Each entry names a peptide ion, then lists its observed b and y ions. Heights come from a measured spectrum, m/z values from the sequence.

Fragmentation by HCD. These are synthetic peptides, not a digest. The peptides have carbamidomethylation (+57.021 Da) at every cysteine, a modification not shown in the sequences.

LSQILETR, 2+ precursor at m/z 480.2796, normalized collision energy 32
518.293 [1.000] <y4>, 631.377 [0.833] <y5>, 846.468 [0.557] <y7>, 276.167 [0.506] <y2>
759.436 [0.452] <y6>, 405.209 [0.407] <y3>, 201.123 [0.288] <b2>, 175.119 [0.286] <y1>
329.182 [0.223] <b3>, 259.650 [0.089] <y4^2>, 442.266 [0.070] <b4>, 423.738 [0.031] <y7^2>

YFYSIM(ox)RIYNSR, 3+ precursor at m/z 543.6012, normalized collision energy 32
659.832 [1.000] <y10^2>, 733.366 [0.297] <y11^2>, 578.301 [0.292] <y9^2>, 311.139 [0.165] <b2>
534.785 [0.063] <y8^2>, 652.341 [0.058] <y5>, 175.119 [0.051] <y1>, 539.257 [0.041] <y4>
262.151 [0.029] <y2>, 478.243 [0.028] <y7^2>, 404.725 [0.021] <y6^2>, 376.194 [0.016] <y3>
474.202 [0.009] <b3>

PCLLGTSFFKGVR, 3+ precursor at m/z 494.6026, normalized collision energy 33
998.542 [1.000] <y9>, 556.317 [0.861] <y10^2>, 258.091 [0.849] <b2>, 331.209 [0.736] <y3>
606.372 [0.734] <y5>, 459.304 [0.729] <y4>, 499.775 [0.729] <y9^2>, 612.859 [0.638] <y11^2>
692.874 [0.511] <y12^2>, 1111.626 [0.423] <y10>, 840.473 [0.417] <y7>, 371.175 [0.385] <b3>
175.119 [0.354] <y1>, 753.441 [0.320] <y6>, 420.740 [0.211] <y7^2>, 471.264 [0.187] <y8^2>
303.690 [0.181] <y5^2>, 377.224 [0.179] <y6^2>, 941.520 [0.177] <y8>, 484.259 [0.128] <b4>
541.280 [0.104] <b5>, 729.360 [0.061] <b7>, 230.156 [0.055] <y4^2>, 642.328 [0.052] <b6>
274.187 [0.051] <y2>

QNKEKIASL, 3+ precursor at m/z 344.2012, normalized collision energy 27
132.102 [1.000] <y1>, 219.134 [0.375] <y2>, 500.246 [0.254] <b4>, 450.251 [0.074] <b8^2>
628.341 [0.061] <b5>, 531.350 [0.053] <y5>, 243.109 [0.044] <b2>, 660.393 [0.026] <y6>

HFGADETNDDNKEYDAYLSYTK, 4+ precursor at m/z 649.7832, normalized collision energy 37
498.256 [1.000] <y4>, 528.220 [0.806] <b5>, 285.135 [0.739] <b2>, 611.340 [0.738] <y5>
248.160 [0.593] <y2>, 657.263 [0.512] <b6>, 411.224 [0.385] <y3>, 774.403 [0.348] <y6>
147.113 [0.338] <y1>, 413.193 [0.289] <b4>, 845.440 [0.202] <y7>, 342.156 [0.158] <b3>
960.467 [0.135] <y8>, 1123.531 [0.134] <y9>, 758.310 [0.113] <b7>, 737.297 [0.101] <b13^2>
1252.573 [0.089] <y10>, 1216.450 [0.076] <b11>, 862.886 [0.073] <y14^2>, 1102.407 [0.053] <b10>
987.380 [0.050] <b9>

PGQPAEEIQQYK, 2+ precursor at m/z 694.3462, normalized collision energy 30
1105.552 [1.000] <y9>, 283.140 [0.800] <b3>, 937.463 [0.125] <y7>, 553.280 [0.125] <y9^2>
679.377 [0.110] <y5>, 310.176 [0.110] <y2>, 147.113 [0.105] <y1>, 808.420 [0.105] <y6>
566.293 [0.095] <y4>, 1008.500 [0.094] <y8>, 155.081 [0.080] <b2>, 1290.632 [0.076] <y11>
645.820 [0.045] <y11^2>

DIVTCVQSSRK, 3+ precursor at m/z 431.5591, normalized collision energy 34
147.113 [1.000] <y1>, 605.337 [0.315] <y5>, 704.405 [0.245] <y6>, 483.245 [0.231] <y8^2>
864.436 [0.184] <y7>, 229.118 [0.180] <b2>, 432.721 [0.166] <y7^2>, 477.278 [0.161] <y4>
532.779 [0.143] <y9^2>, 390.246 [0.054] <y3>, 303.172 [0.045] <y5^2>, 303.214 [0.036] <y2>
352.706 [0.032] <y6^2>

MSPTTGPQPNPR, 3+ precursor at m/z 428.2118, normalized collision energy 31
483.267 [1.000] <y4>, 242.137 [0.105] <y4^2>, 272.172 [0.105] <y2>, 386.215 [0.056] <y3>
611.326 [0.039] <y5>, 175.119 [0.028] <y1>, 354.693 [0.016] <y6^2>, 765.400 [0.012] <y7>
708.379 [0.009] <y6>

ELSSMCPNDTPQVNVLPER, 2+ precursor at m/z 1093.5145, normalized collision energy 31
1478.760 [1.000] <y13>, 401.214 [0.966] <y3>, 1051.589 [0.866] <y9>, 514.298 [0.378] <y4>
1152.637 [0.347] <y10>, 727.410 [0.346] <y6>, 1638.790 [0.212] <y14>, 175.119 [0.166] <y1>
1267.664 [0.112] <y11>, 739.884 [0.109] <y13^2>, 826.478 [0.090] <y7>, 819.899 [0.084] <y14^2>
1381.707 [0.082] <y12>, 613.367 [0.075] <y5>, 243.134 [0.061] <b2>, 417.198 [0.057] <b4>
548.238 [0.050] <b5>, 330.166 [0.033] <b3>, 708.269 [0.032] <b6>, 304.162 [0.028] <y2>

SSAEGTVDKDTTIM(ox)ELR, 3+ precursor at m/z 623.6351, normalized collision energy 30
747.877 [1.000] <y13^2>, 847.917 [0.793] <y15^2>, 812.398 [0.614] <y14^2>, 564.281 [0.438] <y4>
175.071 [0.317] <b2>, 994.487 [0.273] <y8>, 175.119 [0.270] <y1>, 677.365 [0.238] <y5>
619.308 [0.222] <y10^2>, 778.413 [0.200] <y6>, 719.366 [0.187] <y12^2>, 668.842 [0.173] <y11^2>
891.433 [0.171] <y16^2>, 879.460 [0.165] <y7>, 288.203 [0.163] <y2>, 561.795 [0.149] <y9^2>
246.108 [0.135] <b3>, 417.246 [0.130] <y3>, 375.151 [0.129] <b4>, 1237.609 [0.125] <y10>

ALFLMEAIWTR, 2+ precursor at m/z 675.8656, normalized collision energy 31
906.450 [1.000] <y7>, 775.410 [0.565] <y6>, 1019.534 [0.495] <y8>, 332.197 [0.451] <b3>
1166.603 [0.314] <y9>, 646.367 [0.311] <y5>, 462.246 [0.251] <y3>, 185.128 [0.247] <b2>
575.330 [0.173] <y4>, 776.401 [0.090] <b7>, 445.281 [0.073] <b4>, 276.167 [0.068] <y2>
175.119 [0.057] <y1>, 576.321 [0.033] <b5>, 705.364 [0.022] <b6>, 453.729 [0.013] <y7^2>
583.805 [0.010] <y9^2>, 1075.564 [0.010] <b9>